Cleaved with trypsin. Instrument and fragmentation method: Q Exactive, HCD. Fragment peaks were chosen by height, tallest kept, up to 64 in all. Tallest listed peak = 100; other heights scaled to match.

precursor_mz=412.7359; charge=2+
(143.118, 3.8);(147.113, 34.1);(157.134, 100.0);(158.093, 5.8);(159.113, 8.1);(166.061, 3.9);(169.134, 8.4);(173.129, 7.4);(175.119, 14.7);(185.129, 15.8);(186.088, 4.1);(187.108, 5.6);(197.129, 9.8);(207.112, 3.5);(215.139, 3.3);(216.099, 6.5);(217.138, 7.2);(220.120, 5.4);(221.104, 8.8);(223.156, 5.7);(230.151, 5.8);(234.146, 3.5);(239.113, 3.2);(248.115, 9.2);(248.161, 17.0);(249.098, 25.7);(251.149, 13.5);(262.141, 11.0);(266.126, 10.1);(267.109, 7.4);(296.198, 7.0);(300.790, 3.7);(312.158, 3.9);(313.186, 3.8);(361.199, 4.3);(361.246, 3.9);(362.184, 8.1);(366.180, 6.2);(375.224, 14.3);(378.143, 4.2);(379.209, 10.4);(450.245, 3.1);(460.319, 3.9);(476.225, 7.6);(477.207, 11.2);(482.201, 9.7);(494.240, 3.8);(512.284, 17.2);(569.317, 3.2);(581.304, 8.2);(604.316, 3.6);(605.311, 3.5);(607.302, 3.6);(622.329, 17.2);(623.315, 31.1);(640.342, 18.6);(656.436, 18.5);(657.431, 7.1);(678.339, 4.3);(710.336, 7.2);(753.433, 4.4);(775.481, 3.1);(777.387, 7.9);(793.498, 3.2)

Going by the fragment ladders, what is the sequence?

The neutral mass of the precursor (m/z 412.7359, 2+) is 823.457 Da.

y series, read from the C-terminus, beginning at water plus a proton (19.018):
y1 147.113: +128.095 = K
y2 262.141: +115.028 = D
y3 375.224: +113.083 = L/I
y4 512.284: +137.060 = H
y5 640.342: +128.058 = Q
y6 753.433: +113.091 = L/I
From the last y ion to the whole peptide (MH+): 71.03 = A

b ions in order from the N-terminus, measured from a proton (1.007):
b2 185.129: +184.122 = a gap that could be A + L/I
b3 313.186: +128.057 = Q
b4 450.245: +137.059 = H
MH+ less water exceeds the last b ion by 356.21, corresponding to an unassigned stretch

The matched sequence, AIQHLDK, has a theoretical mass of 823.455 Da. Telling L from I takes more than these masses.

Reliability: confident, 99%
Fragment matches:
- y1, 147.113
- a2, 157.134
- b2, 185.129
- internal HL-CO, 223.156
- internal HL, 251.149
- y2, 262.141
- internal QH, 266.126
- y5-NH3++, 312.158
- b3, 313.186
- internal HLD, 366.180
- y3, 375.224
- internal IQH, 379.209
- b4, 450.245
- internal QHLD, 494.240
- y4, 512.284
- y5-H2O, 622.329
- y5-NH3, 623.315
- y5, 640.342
- y6, 753.433